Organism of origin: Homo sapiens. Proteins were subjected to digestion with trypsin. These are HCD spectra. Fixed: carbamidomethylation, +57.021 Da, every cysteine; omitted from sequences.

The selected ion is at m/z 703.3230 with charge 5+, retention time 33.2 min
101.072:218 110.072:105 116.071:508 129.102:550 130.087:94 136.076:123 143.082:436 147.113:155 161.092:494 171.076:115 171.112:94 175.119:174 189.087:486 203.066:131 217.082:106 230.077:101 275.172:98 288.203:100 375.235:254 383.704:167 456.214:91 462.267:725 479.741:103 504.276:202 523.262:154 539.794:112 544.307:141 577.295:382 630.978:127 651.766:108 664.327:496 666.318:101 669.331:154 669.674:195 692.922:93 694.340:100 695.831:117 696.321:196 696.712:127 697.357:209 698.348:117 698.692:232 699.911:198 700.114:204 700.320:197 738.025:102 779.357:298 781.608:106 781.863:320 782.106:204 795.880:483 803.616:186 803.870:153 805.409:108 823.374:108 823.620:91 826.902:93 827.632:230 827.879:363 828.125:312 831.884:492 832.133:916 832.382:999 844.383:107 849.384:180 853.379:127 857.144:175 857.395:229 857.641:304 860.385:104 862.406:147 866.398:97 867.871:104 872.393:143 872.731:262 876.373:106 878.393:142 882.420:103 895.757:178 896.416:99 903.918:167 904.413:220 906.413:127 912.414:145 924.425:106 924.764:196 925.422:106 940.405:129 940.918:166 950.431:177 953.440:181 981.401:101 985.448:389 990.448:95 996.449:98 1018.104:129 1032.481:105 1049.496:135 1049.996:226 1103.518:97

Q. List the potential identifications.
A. STNSHQSSTENELKYSEPRPWSSTDSDSSLR - confident

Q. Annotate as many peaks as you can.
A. {"y4": 462.267, "y6": 664.327, "a2": 161.092, "b2": 189.087, "y14 2+": 795.880, "y17 2+": 985.448, "y5": 577.295, "y7": 779.357, "y3": 375.235, "y18 2+ isotope": 1049.996, "y16 2+ isotope": 904.413, "immonium Q": 101.072, "parent-NH3 5+ isotope": 700.114, "parent-NH3 5+": 699.911, "parent-NH3 5+ 2nd isotope": 700.320, "y24 3+ isotope": 924.764, "y25 3+": 953.440, "b22 3+": 849.384, "b25 3+": 950.431, "y1": 175.119, "y16 2+": 903.918, "b23 3+": 878.393, "y18 2+": 1049.496, "immonium Y": 136.076, "b2-H2O": 171.076, "b12 2+": 651.766, "y24 3+": 924.425, "immonium H": 110.072, "y2": 288.203}

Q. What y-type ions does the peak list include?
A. y1, y2, y3, y4, y5, y6, y7, y14, y16, y17, y18, y24 and y25.

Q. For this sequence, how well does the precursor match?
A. Calculated m/z: 703.3218; error: +1.8 ppm.

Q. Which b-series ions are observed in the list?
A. b2, b12, b22, b23 and b25.